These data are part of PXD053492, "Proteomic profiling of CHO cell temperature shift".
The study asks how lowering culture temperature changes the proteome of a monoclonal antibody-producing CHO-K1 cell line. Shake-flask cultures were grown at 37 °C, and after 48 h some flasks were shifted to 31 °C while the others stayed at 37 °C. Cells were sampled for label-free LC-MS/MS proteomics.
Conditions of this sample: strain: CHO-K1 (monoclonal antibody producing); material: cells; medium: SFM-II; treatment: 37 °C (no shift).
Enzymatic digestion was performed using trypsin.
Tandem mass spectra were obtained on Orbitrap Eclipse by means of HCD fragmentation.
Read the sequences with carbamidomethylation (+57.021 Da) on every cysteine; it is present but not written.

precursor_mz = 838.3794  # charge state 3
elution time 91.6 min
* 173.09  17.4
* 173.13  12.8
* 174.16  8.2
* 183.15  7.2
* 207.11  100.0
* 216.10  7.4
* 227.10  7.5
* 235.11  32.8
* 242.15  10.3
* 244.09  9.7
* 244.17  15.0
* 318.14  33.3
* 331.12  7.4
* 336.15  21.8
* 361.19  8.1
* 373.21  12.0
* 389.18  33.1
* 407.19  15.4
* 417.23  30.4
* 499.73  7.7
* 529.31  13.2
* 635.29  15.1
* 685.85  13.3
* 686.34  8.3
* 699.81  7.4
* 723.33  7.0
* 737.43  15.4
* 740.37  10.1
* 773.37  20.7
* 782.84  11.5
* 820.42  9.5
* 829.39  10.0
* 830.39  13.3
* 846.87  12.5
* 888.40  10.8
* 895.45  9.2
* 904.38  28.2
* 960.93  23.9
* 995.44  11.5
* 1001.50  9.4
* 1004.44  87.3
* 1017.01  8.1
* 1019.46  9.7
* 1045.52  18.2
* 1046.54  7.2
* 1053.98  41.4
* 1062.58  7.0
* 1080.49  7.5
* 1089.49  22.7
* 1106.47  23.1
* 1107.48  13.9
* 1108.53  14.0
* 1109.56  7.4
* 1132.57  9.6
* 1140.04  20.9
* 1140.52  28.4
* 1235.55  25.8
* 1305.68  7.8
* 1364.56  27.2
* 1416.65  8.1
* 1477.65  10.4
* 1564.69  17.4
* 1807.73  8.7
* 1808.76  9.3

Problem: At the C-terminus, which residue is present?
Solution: K (lysine).

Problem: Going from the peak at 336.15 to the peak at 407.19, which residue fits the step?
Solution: The gap amounts to 71.04; the matching residue is alanine (A) at residue mass 71.04.

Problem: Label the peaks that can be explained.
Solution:
internal-TA	173.09
a(2)	207.11
internal-QS	216.10
internal-PE	227.10
b(2)	235.11
internal-DQ	244.09
b(3)-H2O	318.14
internal-DQS	331.12
b(3)	336.15
y(3)	373.21
b(4)-H2O	389.18
b(4)	407.19
y(4)	529.31
y(6)	773.37
y(13)^2	782.84
y(14)^2	846.87
y(7)	888.40
y(15)^2	904.38
y(16)^2	960.93
y(17)-H2O^2	995.44
y(17)^2	1004.44
y(8)	1019.46
y(18)^2	1053.98
y(19)-H2O^2	1080.49
y(19)^2	1089.49
y(9)	1106.47
b(11)-NH3	1132.57
y(11)	1364.56
y(12)	1477.65
y(13)	1564.69

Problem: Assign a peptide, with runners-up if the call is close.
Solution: {"SFTAVSIDQSLEESMDEDRPEK": "99%"}

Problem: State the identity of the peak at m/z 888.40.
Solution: The signal at m/z 888.40 corresponds to y(7), namely the last 7 residues (DEDRPEK), charge 1+.